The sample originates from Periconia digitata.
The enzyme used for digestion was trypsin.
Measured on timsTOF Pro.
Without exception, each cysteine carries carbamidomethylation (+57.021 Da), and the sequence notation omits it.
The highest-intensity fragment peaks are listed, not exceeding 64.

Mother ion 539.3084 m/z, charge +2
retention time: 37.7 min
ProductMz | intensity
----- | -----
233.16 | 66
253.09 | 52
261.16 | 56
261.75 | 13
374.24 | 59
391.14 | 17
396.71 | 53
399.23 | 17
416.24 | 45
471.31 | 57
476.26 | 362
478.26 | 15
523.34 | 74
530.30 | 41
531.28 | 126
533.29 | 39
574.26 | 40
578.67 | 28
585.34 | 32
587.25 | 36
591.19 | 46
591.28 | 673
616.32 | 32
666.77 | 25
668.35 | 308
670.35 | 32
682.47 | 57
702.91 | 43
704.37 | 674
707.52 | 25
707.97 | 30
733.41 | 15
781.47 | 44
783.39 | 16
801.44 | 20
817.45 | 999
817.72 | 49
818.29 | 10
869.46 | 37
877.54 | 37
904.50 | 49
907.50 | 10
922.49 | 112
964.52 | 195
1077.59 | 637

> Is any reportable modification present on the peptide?
Modifications to report: none.

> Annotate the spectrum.
y_4 476.26 | y_5 +D 591.28 | y_6 +I 704.37 | y_7 +L 817.45 | y_8 +F 964.52 | b_2 +LF 261.16 | b_3 +L 374.24 | y_5-NH3 574.26 | a_2 233.16 | prec-H2O(2+) 530.30

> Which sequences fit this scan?
LFLIDGFPR
Certainty: 99%
Other candidates: none close

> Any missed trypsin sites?
No missed cleavages.